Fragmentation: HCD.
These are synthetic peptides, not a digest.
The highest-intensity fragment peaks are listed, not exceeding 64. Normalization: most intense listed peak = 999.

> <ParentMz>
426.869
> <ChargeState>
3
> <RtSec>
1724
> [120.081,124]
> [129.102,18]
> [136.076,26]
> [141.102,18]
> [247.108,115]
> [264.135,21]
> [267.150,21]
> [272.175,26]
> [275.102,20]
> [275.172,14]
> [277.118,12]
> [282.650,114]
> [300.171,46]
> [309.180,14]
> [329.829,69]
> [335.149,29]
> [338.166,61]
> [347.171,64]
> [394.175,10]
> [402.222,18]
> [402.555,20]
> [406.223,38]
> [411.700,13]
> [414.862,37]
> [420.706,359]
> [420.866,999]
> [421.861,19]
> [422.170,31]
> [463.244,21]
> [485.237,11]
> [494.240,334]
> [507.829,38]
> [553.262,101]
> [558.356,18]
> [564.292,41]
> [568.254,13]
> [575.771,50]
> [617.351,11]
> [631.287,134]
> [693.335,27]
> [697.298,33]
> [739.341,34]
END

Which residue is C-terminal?
Residue: arginine (R).

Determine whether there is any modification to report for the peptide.
Yes. The peptide carries the following: carbamidomethylation on C8.

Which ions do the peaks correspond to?
120.081 immonium F
136.076 immonium Y
264.135 a2
275.102 b2-17
277.118 int FE
282.650 y4^2
329.829 y7^3
335.149 y2
338.166 y5-18^2
347.171 y5^2
411.700 y6-18^2
420.706 y6^2
420.866 prec-18^3
422.170 b3-17
463.244 y3
485.237 y7-18^2
494.240 y7^2
564.292 y4
568.254 b4-18
575.771 y8^2
693.335 y5
697.298 b5-18

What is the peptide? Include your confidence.
QYFFETKC(cam)R
Est. probability: 0.99
Competing matches: none in contention